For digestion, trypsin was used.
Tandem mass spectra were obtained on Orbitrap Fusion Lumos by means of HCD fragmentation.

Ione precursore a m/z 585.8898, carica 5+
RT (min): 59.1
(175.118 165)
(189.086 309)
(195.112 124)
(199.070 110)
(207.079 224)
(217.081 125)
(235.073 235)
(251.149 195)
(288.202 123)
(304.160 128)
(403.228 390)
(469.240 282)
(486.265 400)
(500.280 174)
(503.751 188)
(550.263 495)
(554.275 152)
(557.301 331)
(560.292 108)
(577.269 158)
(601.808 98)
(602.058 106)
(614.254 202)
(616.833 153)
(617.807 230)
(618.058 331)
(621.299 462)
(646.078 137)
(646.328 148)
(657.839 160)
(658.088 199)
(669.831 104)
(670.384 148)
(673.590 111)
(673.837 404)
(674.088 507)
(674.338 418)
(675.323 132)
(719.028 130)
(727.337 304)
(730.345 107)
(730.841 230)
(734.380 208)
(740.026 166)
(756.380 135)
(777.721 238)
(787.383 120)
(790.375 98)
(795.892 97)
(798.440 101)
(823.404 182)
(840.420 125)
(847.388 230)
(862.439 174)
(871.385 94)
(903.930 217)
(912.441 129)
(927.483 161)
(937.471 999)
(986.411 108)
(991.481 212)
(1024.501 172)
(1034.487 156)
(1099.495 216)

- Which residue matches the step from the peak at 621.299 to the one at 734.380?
  The separation is 113.081, consistent with leucine or isoleucine (L/I) at residue mass 113.084.

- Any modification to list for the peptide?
  Yep: oxidation on M22.

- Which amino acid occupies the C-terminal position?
  R = arginine.

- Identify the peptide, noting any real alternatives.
  * DTQLHLDDALRGQDDLKEQLAM[Oxidation]VER: confident

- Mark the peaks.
  175.118 -> y1 +R | 304.160 -> y2 +E | 403.228 -> y3 +V | 550.263 -> y4 +M[Oxidation] | 621.299 -> y5 +A | 734.380 -> y6 +L | 862.439 -> y7 +Q | 991.481 -> y8 +E | 560.292 -> y9++ +K | 616.833 -> y10++ +L | 795.892 -> y13++ +QDD | 740.026 -> y19+++ | 777.721 -> y20+++ +L | 937.471 -> y24+++ | 217.081 -> b2 +DT | 847.388 -> b15++ | 903.930 -> b16++ +L | 486.265 -> y4-CH4SO | 557.301 -> y5-CH4SO | 670.384 -> y6-CH4SO | 798.440 -> y7-CH4SO | 927.483 -> y8-CH4SO | 787.383 -> y13-NH3++ | 199.070 -> b2-H2O | 577.269 -> b5-H2O | 189.086 -> a2 | 251.149 -> internal LH

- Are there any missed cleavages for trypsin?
  The chain stayed uncut after R11 and K17, which makes 2.

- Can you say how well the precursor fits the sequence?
  Theory gives m/z 585.8932; the error is then -5.9 ppm.

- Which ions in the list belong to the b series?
  b2, b15 and b16.

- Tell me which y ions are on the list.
  y1, y2, y3, y4, y5, y6, y7, y8, y9, y10, y13, y19, y20 and y24.